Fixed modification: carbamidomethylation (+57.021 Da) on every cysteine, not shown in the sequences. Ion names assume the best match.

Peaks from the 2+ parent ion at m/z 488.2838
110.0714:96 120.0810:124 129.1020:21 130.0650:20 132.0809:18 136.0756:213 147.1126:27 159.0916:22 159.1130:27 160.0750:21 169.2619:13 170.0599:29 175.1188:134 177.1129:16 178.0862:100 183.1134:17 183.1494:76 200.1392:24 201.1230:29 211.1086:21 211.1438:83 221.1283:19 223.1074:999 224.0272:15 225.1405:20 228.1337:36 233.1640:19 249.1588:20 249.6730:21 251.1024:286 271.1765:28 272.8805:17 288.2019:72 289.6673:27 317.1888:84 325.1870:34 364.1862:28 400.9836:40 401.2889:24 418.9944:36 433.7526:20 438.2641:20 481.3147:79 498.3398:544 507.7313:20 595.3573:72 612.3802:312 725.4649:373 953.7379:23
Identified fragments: 175.1188 = y1 | 288.2019 = y2 | 401.2889 = y3 | 498.3398 = y4 | 249.6730 = y4++ | 612.3802 = y5 | 725.4649 = y6 | 251.1024 = b2 | 364.1862 = b3 | 271.1765 = y2-NH3 | 481.3147 = y4-NH3 | 595.3573 = y5-NH3 | 223.1074 = a2 | 183.1494 = PI-CO internal | 200.1392 = LN-CO internal | 211.1438 = PI internal | 228.1337 = LN internal | 325.1870 = LNP internal | 136.0756 = immonium Y
Possible peptides:
#1 SYLNPILR (70%)
Measured neutral mass: 974.553 Da

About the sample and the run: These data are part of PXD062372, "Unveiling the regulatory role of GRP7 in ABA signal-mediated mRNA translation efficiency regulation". The sample under study is from Arabidopsis thaliana. The sample: material: seedlings, 3 days old; strain: Col-0; genotype: wild type (no FLAG tag); extract: anti-FLAG immunoprecipitate; method: in-gel digest, nanoLC-MS/MS Q Exactive. Peptides were generated by digestion with trypsin. MS/MS fragmentation: HCD.